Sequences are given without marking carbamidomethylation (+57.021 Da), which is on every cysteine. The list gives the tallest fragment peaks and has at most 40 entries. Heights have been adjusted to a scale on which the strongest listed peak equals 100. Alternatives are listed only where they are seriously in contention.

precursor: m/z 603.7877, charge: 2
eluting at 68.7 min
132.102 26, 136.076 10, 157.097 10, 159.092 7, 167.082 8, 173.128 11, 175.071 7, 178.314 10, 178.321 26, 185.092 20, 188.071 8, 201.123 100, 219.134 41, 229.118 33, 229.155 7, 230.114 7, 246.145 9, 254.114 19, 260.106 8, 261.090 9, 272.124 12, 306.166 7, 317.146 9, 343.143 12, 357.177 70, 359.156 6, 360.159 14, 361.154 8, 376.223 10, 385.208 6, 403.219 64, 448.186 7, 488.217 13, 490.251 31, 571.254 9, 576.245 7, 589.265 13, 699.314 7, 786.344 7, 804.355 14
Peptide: DIQMTQSPSSL, high
Mods: none; Mass error: +0.9 ppm; Share of listed intensity explained: 82%; Cleavages seen: 9 of 10; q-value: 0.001; Neutral mass: 1205.561 Da; Peptide ends: one end was not made by the enzyme; Order not fixed by the main ion series: D1-I2
Marked peaks: 132.10 (y1), 157.10 (internal-SP-CO), 167.08 (internal-SP-H2O), 175.07 (internal-SS), 185.09 (internal-SP), 201.12 (a2), 219.13 (y2), 229.12 (b2), 230.11 (internal-TQ), 254.11 (internal-SPS-H2O), 260.11 (internal-QM), 272.12 (internal-SPS), 306.17 (y3), 317.15 (internal-TQS), 343.14 (internal-QMT-H2O), 357.18 (b3), 359.16 (internal-SPSS), 361.15 (internal-QMT), 385.21 (y4-H2O), 403.22 (y4), 448.19 (internal-MTQS), 488.22 (b4), 490.25 (y5), 571.25 (b5-H2O), 589.27 (b5), 699.31 (b6-H2O), 786.34 (b7-H2O), 804.36 (b7)

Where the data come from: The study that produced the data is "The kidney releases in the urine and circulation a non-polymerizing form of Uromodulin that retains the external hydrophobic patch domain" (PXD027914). The sample was prepared from Homo sapiens. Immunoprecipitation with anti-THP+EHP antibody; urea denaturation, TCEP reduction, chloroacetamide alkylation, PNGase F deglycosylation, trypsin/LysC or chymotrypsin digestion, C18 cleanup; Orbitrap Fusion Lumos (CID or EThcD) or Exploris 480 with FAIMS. Sample conditions: method: Orbitrap Fusion Lumos, chymotrypsin digest, EThcD. The digest was prepared with chymotrypsin. The data were collected using HCD fragmentation.